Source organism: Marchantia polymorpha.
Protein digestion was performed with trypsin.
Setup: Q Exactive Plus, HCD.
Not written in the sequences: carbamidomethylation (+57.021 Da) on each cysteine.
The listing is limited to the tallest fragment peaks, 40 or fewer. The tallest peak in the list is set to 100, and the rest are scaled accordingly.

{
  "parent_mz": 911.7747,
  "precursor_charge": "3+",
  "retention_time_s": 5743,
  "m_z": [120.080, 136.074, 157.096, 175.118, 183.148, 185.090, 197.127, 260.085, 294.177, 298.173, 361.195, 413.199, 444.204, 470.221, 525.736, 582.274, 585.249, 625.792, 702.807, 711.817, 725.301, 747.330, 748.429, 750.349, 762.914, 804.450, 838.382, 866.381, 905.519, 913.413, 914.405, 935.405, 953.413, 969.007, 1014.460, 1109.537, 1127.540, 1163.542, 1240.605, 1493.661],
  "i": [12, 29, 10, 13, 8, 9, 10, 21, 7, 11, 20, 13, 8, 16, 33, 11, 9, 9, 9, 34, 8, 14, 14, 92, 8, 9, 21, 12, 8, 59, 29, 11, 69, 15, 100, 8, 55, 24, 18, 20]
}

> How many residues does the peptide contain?
24 residues long.

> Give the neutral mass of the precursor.
2732.302 Da, found by subtracting 1.00728 from the m/z and multiplying the difference by 3.

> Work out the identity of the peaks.
1014.46,y7
750.35,y5
953.41,b9
913.41,y6
1127.54,y8
136.07,Y immonium
1163.54,b11
838.38,b8
260.09,internal-SDG
1493.66,b15
361.20,y2
470.22,internal-PLSDG
175.12,y1
413.20,internal-DPLS
935.41,b9-H2O
298.17,internal-PLS
157.10,a2
185.09,b2
725.30,b7
1109.54,y8-H2O

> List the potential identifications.
SPPGQEELDPLSDGALLTYPYEWR, 98%

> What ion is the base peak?
m/z 1014.460 represents y7, namely the last 7 residues (TYPYEWR), charge 1+.

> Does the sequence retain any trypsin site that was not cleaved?
No, none.

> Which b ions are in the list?
b2, b7, b8, b9, b11 and b15.

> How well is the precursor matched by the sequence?
The error is +1.9 ppm, given a calculated m/z of 911.7729.